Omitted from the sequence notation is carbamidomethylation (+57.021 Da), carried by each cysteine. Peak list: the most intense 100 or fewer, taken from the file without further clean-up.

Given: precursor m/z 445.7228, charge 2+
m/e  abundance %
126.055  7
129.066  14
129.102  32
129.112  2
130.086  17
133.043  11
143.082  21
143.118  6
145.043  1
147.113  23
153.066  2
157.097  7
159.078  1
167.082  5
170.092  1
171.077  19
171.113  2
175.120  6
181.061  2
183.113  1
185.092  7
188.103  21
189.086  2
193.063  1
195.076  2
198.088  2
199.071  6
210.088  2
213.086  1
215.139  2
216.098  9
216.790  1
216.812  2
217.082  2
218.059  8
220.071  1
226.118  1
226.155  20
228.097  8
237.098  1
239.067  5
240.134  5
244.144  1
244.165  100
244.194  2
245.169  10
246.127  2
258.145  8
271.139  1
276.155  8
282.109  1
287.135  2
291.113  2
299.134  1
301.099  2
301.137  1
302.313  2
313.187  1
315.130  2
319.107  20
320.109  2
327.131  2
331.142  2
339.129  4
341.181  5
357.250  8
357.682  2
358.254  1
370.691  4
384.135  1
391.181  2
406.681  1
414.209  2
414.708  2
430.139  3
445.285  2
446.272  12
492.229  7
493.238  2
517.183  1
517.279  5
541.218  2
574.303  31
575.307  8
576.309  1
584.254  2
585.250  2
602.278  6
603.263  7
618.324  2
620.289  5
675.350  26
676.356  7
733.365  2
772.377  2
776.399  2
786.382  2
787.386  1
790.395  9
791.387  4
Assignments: y1+ = 147.113, y2+ = 244.165, y3+ = 357.250, y4+ = 517.279, y5+ = 574.303, y6+ = 675.350, y7+ = 776.399, b2+ = 216.098, y1-H2O+ = 129.102, y1-NH3+ = 130.086, y2-H2O+ = 226.155, b2-H2O+ = 198.088, b2-NH3+ = 199.071, b3-H2O+ = 299.134, a2+ = 188.103, int. TG = 159.078, int. GC = 218.059, int. TGC-H2O = 301.099, int. TGC = 319.107, int. GCL = 331.142, immonium C(cam) = 133.043, y2+ iso1 = 245.169, int. TGC iso1 = 320.109, y3+ iso1 = 358.254, y5+ iso1 = 575.307, y5+ iso2 = 576.309, y6+ iso1 = 676.356
Possible identities:
* NTTGCLPK, 99%
Mods: only the fixed ones
Chemical formula: C36H63N11O13S
Calculated monoisotopic mass: 889.4328 Da
Precursor mass error: -1.9 ppm
Intensity explained: 58%
Cleavages seen: 7 of 7
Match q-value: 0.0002
From protein: Mucin-2 (Fcgbpl1, E9PVG8)
Order not fixed by the main ion series: none

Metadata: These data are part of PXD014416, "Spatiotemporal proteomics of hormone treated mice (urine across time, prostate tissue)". The sample was taken from Mus musculus. Sample conditions: material: prostate; treatment: untreated; time: 8 weeks. Cleavage enzyme: trypsin. MS/MS on Q Exactive, fragmentation by HCD.